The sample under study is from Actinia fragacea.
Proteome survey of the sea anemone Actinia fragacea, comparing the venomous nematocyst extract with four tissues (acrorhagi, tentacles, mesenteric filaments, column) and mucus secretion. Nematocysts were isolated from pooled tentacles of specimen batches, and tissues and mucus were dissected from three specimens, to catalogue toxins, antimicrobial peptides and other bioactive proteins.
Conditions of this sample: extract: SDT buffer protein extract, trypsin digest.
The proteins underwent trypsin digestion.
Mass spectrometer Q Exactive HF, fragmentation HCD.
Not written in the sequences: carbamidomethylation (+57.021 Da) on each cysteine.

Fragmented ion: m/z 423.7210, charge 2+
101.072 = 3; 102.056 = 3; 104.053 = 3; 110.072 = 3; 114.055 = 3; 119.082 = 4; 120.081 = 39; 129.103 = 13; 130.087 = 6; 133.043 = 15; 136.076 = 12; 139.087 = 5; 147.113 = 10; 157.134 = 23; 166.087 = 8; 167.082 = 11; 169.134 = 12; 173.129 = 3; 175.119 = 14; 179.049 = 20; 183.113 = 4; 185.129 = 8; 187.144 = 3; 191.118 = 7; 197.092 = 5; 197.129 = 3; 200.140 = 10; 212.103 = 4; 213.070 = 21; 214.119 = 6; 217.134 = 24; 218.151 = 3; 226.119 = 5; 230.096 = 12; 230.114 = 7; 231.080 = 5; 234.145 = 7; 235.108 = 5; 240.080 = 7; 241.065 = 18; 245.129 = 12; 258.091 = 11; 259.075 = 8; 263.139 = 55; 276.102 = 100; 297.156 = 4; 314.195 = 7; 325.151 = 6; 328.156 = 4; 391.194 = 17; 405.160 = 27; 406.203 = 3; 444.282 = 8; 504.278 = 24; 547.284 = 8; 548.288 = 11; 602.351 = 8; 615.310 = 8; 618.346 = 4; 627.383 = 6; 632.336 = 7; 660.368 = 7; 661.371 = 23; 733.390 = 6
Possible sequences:
1. [+42.0106]-ATQLSER (0.90)
Modifications: acetylation on the N-terminus; Calculated mass: 845.4243 Da; Mass error: +3.7 ppm; Explained intensity: 13%; Protein: Myosin-2 essential light chain-like (LOC116290646, A0A6P8HLU3); Residues: 2-8; Neutral mass: 845.427 Da; Stretches of unproven order: S5-E6
Fragment assignments:
101.072  imm. Q
102.056  imm. E
114.055  b1
175.119  y1
197.092  b2-H2O
325.151  b3-H2O
391.194  y3
504.278  y4
615.310  y5-NH3
632.336  y5
733.390  y6